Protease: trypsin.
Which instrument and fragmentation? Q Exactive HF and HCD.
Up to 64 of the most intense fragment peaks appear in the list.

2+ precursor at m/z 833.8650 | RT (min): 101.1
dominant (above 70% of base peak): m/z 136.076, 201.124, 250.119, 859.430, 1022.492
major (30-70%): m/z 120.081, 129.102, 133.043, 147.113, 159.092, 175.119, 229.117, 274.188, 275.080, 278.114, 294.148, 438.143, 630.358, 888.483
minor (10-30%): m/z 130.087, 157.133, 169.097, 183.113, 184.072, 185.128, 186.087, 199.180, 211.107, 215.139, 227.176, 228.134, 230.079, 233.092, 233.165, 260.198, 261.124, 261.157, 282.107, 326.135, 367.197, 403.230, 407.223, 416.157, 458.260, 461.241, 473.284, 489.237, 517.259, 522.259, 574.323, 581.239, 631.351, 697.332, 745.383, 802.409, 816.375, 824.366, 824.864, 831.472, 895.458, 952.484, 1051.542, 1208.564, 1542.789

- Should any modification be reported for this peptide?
  Yes, the peptide is modified: carbamidomethylation on C3 and oxidation on M12.

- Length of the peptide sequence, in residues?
  It has 13 residues.

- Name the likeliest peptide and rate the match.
  NYC[Carbamidomethyl]NYGPYIDIM[Oxidation]K
Confidence in the match: 99%
Competing matches: none found

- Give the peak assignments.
    147.113 y(1)
  294.148 y(2)
  522.259 y(4)
  895.458 y(7)
  952.484 y(8)
  278.114 b(2)
  438.143 b(3)
  129.102 y(1)-H2O
  130.087 y(1)-NH3
  458.260 y(4)-CH4SO
  888.483 y(8)-CH4SO
  1051.542 y(9)-CH4SO
  250.119 a(2)
  824.864 precursor-H2O(2+)
  489.237 int. PYID
  133.043 imm(C(cam))
  136.076 imm(Y)

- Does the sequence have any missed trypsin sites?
  Zero missed sites.

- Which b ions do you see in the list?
  b2 and b3.